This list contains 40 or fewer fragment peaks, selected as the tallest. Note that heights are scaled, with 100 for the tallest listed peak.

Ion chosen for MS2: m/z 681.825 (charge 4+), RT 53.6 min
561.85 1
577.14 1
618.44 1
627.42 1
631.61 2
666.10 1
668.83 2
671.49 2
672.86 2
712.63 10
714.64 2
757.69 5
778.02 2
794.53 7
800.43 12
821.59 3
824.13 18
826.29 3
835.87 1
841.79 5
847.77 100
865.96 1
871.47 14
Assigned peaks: y22 3+ at 847.77, y21 3+ at 824.13, y23 3+ at 871.47, y20 3+ at 800.43, y12 2+ at 712.63, y19 3+ at 757.69, y14 2+ at 821.59, b8 at 826.29, y11 2+ at 668.83
Assignment: LAAAQEEIEKSMSTLNEKENEM(+15.99)GR (fairly high); LAAAQEEIEKSM(+15.99)STLNEKENEMGR (very low)
The peaks do not settle the modification site.
Modifications: oxidation on M22
Chemical formula: C110H186N32O44S2
Monoisotopic mass: 2723.2742 Da
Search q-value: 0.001
Neutral mass: 2723.271 Da
Order taken from the database: E6-I8, E9-K10, S11-M12, T14-R24

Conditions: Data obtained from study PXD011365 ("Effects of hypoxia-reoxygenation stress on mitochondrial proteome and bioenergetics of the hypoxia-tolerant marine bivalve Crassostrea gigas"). The sample was obtained from Magallana gigas. Sample conditions: material: gill mitochondria. Proteins were cut into peptides with trypsin. Fragmentation by CID. The fragment scans are low resolution (about ±0.5 m/z).